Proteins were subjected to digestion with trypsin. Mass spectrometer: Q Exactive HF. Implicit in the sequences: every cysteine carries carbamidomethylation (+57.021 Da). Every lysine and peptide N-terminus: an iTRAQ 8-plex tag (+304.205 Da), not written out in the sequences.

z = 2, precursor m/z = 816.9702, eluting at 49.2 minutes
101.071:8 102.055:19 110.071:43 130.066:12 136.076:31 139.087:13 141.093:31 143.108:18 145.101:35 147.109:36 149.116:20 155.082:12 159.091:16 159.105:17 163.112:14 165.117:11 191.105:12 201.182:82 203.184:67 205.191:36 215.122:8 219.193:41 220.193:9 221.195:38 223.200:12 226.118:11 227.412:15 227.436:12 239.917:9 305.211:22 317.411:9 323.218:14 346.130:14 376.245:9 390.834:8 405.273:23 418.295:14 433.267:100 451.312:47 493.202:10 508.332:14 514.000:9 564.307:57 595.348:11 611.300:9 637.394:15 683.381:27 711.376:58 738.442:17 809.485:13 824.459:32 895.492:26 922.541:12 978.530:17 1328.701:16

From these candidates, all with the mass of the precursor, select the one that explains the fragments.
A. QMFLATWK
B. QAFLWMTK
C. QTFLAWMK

The answer is QMFLATWK, option A. Totals of matched b and y ions: 9 for A, 2 for B and 2 for C.

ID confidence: 0.99
Annotated peaks:
immonium Q: 101.07
immonium W: 159.09
cleaved tag: 305.21
a1: 405.27
b1: 433.27
y1: 451.31
b2: 564.31
y2: 637.39
a3: 683.38
b3: 711.38
y3: 738.44
y4: 809.49
b4: 824.46
b5: 895.49
b6-H2O: 978.53